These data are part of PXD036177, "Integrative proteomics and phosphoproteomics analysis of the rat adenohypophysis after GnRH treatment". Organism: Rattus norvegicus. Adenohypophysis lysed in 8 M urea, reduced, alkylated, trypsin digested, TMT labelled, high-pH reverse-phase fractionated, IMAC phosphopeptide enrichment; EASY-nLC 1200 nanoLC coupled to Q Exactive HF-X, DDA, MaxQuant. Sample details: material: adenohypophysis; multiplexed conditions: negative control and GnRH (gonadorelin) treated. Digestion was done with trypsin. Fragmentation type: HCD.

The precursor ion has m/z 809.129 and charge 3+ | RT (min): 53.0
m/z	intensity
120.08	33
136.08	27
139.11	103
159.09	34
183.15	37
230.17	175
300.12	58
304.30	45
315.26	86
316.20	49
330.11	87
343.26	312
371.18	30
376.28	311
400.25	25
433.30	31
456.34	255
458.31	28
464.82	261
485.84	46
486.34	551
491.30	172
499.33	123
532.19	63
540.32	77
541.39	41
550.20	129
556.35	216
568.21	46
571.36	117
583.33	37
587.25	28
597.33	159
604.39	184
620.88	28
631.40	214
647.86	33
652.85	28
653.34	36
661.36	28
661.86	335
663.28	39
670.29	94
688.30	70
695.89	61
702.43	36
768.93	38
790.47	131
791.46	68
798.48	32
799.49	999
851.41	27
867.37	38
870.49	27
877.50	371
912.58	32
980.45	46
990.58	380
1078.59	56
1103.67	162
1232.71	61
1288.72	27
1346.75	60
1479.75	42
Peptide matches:
- (tmt)-ILDK(tmt)C(triox)NEIISWLDK(tmt) (high, 90%)
PTMs: a TMT 6/10/11-plex tag on the N-terminus, a TMT 6/10/11-plex tag on K4, trioxidation on C5 and a TMT 6/10/11-plex tag on K14 | Calculated mass: 2424.3543 Da | Bond coverage: 13 of 13 | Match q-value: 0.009 | Neutral mass: 2424.365 Da | Residues whose order the peaks leave open: none
Interpreted peaks:
| m/z | ion |
|---|---|
| 159.09 | Imm-W |
| 230.17 | intact tag |
| 315.26 | a1 |
| 343.26 | b1 |
| 376.28 | y1 |
| 456.34 | b2 |
| 464.82 | b4^2+ |
| 491.30 | y2 |
| 571.36 | b3 |
| 597.33 | b6^2+ |
| 604.39 | y3 |
| 652.85 | b7-18^2+ |
| 653.34 | b7-17^2+ |
| 661.86 | b7^2+ |
| 790.47 | y4 |
| 877.50 | y5 |
| 990.58 | y6 |
| 1103.67 | y7 |
| 1232.71 | y8 |
| 1346.75 | y9 |